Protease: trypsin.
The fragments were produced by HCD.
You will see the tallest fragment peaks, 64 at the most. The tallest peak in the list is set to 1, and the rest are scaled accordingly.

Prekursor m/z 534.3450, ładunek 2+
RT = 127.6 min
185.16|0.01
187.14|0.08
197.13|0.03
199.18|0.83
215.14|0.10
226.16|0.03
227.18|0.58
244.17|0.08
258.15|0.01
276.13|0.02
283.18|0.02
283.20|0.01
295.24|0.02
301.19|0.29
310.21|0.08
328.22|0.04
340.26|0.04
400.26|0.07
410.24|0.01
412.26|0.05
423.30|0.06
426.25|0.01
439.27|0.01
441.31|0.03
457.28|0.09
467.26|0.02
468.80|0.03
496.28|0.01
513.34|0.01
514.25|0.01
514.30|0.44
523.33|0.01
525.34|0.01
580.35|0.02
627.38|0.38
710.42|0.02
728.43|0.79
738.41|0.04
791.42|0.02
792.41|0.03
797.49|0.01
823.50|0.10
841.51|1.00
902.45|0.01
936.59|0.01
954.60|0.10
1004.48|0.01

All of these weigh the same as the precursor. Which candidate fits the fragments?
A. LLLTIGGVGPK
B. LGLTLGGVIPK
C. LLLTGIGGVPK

Answer: A (LLLTIGGVGPK). The b and y ion matches total 12 for A, 3 for B and 10 for C.

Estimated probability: 99%
Peak identities: 244.17 is y2, 301.19 is y3, 400.26 is y4, 457.28 is y5, 514.30 is y6, 627.38 is y7, 728.43 is y8, 841.51 is y9, 954.60 is y10, 227.18 is b2, 340.26 is b3, 441.31 is b4, 226.16 is y2-H2O, 283.18 is y3-H2O, 710.42 is y8-H2O, 823.50 is y9-H2O, 412.26 is y9-H2O++, 936.59 is y10-H2O, 468.80 is y10-H2O++, 423.30 is b4-H2O, 199.18 is a2, 525.34 is precursor-H2O++, 187.14 is internal-LT-CO, 197.13 is internal-LT-H2O, 215.14 is internal-LT, 310.21 is internal-LLT-H2O, 328.22 is internal-LLT